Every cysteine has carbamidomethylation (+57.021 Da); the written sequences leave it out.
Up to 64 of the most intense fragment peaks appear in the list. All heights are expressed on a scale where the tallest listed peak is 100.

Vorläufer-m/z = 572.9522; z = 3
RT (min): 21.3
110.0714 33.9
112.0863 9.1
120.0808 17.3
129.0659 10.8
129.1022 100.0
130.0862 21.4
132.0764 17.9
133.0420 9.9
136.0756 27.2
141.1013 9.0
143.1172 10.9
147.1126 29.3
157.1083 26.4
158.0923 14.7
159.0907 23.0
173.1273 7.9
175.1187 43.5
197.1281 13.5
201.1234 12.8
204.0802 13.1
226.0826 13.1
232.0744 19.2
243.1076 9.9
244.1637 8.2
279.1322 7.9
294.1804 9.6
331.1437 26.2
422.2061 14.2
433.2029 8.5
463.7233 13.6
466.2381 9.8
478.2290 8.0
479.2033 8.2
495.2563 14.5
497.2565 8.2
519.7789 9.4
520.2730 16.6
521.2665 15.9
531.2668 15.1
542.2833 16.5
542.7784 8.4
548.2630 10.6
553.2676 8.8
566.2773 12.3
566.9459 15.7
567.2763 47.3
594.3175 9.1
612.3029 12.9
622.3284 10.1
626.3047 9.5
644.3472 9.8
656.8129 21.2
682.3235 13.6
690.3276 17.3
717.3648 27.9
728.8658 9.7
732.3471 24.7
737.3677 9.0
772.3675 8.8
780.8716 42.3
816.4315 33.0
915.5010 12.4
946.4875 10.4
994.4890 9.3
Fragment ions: 147.11 y1 +K | 294.18 y2 +F | 495.26 y4 +SN | 594.32 y5 +V | 994.49 y9 | 566.28 y10++ +H | 737.37 y13++ +QIT | 243.11 b2 +NQ | 129.10 y1-H2O | 130.09 y1-NH3 | 478.23 y4-NH3 | 728.87 y13-NH3++ | 226.08 b2-NH3 | 466.24 b4-H2O | 567.28 b5-H2O | 566.95 precursor-NH3+++ | 110.07 H immonium | 120.08 F immonium
Leading candidate: NQQITHANNTVSNFK picked at isotope +1
Estimated probability: 85%
Not ruled out: none in contention
PTMs: none | Chemical formula: C72H114N24O25 | Theoretical neutral mass: 1714.8387 Da | Observed mass: 1715.835 Da (M+1 peak) | Stretches of unproven order: N1-Q2, Q3-T5, A7-T10, S12-N13

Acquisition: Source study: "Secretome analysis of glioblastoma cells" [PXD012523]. Sample origin: Homo sapiens. Conditions of this sample: strain: LN308 glioblastoma cell line; material: conditioned medium (secretome); medium: serum-free DMEM; extract: ethanol-precipitated proteins, tryptic digest. Digest: trypsin. The mass spectrometer used was Q Exactive, with HCD as the fragmentation method.